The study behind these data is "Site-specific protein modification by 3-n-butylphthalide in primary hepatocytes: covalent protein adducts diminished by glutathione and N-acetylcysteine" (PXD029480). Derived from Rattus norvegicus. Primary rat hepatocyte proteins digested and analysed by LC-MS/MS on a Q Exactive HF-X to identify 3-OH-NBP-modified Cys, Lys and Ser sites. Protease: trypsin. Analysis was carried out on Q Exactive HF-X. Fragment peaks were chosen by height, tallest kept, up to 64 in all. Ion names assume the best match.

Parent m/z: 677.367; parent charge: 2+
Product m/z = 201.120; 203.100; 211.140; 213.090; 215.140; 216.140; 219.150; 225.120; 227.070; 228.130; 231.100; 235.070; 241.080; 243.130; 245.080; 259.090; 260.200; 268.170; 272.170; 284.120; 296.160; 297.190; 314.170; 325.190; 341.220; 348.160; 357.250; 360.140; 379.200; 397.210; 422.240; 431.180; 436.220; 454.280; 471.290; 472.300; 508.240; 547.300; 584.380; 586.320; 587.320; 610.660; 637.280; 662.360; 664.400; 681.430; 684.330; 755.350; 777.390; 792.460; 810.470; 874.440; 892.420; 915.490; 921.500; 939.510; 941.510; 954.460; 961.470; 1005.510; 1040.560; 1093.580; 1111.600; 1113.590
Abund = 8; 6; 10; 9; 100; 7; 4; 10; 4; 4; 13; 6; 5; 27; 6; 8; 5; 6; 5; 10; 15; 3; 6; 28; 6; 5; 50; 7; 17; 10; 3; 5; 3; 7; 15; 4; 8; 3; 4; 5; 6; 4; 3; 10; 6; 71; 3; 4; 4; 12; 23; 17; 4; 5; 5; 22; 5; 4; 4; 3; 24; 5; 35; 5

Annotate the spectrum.
260.200 y2
357.250 y3
471.290 y4
584.380 y5
681.430 y6
341.220 y6++
810.470 y7
939.510 y8
1040.560 y9
1111.600 y10
243.130 b2
314.170 b3
664.400 y6-NH3
792.460 y7-H2O
921.500 y8-H2O
1093.580 y10-H2O
547.300 y10-H2O++
225.120 b2-H2O
296.160 b3-H2O
397.210 b4-H2O
215.140 a2
241.080 int EE-H2O
259.090 int EE
360.140 int TEE
422.240 int PLNP
431.180 int ATEE

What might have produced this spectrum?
{"EIATEEPLNPIK": "high, 99%"}